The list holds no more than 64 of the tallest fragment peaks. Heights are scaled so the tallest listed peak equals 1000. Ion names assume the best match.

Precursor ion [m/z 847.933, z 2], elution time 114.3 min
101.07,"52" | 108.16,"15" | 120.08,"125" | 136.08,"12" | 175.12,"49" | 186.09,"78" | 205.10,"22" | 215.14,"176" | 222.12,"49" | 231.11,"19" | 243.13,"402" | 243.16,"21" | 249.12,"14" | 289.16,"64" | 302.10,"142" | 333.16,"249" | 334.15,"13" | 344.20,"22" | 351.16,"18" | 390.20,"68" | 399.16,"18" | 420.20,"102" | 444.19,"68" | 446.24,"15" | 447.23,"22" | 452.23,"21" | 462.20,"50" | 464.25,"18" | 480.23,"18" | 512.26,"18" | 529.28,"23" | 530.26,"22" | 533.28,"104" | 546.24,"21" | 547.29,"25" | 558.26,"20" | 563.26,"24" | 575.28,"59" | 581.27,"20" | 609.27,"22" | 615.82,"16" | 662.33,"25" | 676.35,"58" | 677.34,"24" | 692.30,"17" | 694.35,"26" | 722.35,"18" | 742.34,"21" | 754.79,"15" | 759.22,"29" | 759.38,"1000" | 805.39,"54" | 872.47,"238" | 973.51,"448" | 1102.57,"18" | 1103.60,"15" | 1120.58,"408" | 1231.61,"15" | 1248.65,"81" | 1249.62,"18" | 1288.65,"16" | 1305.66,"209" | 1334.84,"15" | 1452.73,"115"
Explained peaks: {"175.12": "y1", "289.16": "y2", "420.20": "y3", "533.28": "y4", "662.33": "y5", "759.38": "y6", "872.47": "y7", "973.51": "y8", "1120.58": "y9", "1248.65": "y10", "1305.66": "y11", "1452.73": "y12", "243.13": "b2", "390.20": "b3", "447.23": "b4", "575.28": "b5", "722.35": "b6", "1102.57": "y9-H2O", "1231.61": "y10-NH3", "615.82": "y10-H2O++", "558.26": "b5-NH3", "805.39": "b7-H2O", "215.14": "a2", "547.29": "a5", "694.35": "a6", "186.09": "GQ internal", "205.10": "FG internal", "231.11": "FT-H2O internal", "249.12": "FT internal", "333.16": "FGQ internal", "462.20": "EFGQ internal", "101.07": "immonium Q", "120.08": "immonium F"}
Top candidate: IEFGQFTLPELMNR
Match confidence: 99%
Formula: C77H119N19O22S
Calculated monoisotopic mass: 1693.8498 Da
Matched intensity: 84%
Cleavages seen: 12 of 13
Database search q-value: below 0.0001
From protein: DNA starvation/stationary phase protection protein (BSQ49_00505, A0A3S6QLT5)
Measured neutral mass: 1693.851 Da

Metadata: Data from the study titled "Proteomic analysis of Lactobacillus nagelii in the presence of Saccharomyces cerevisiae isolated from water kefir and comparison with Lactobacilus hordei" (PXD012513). Conditions of this sample: organism: Liquorilactobacillus hordei; strain: TMW 1.1822; material: whole culture cells; treatment: none (single culture); time: 10 hour; medium: water kefir medium. The digestion used trypsin. Acquired on Q Exactive HF with HCD.